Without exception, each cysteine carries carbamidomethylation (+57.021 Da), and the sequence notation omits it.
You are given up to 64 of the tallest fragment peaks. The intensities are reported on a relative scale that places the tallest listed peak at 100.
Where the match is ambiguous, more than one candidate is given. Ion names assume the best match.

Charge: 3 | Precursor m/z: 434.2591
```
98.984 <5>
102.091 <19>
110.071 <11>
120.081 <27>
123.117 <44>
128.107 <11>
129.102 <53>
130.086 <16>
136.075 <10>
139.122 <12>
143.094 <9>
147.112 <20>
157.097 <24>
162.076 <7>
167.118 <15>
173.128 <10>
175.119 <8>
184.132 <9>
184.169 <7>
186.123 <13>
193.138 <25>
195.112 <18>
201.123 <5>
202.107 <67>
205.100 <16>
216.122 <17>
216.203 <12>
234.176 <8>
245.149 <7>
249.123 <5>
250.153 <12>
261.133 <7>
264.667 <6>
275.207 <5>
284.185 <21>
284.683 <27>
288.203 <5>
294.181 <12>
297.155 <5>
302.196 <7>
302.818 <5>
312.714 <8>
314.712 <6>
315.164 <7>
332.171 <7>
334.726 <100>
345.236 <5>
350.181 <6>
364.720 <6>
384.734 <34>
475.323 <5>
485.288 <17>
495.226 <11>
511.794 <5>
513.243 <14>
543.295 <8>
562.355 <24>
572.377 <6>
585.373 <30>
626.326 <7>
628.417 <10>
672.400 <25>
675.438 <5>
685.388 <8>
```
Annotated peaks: 147.11 -> y1 +K, 275.21 -> y2 +K, 475.32 -> y4 +SL, 562.36 -> y5 +S, 675.44 -> y6 +I, 350.18 -> b3 +(ac)-VHA, 513.24 -> b4 +Y, 626.33 -> b5 +I, 129.10 -> y1-H2O, 130.09 -> y1-NH3, 261.13 -> b2-H2O, 332.17 -> b3-H2O, 110.07 -> imm H, 136.08 -> imm Y
Ranking:
1) (ac)-VHAYIISSLKK (0.70)

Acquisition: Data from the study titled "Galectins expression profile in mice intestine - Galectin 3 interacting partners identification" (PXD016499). The sample analysed here came from Mus musculus. Conditions of this sample: strain: C57BL/6; material: jejunum enterocytes. Protein cleavage by trypsin. These are HCD spectra.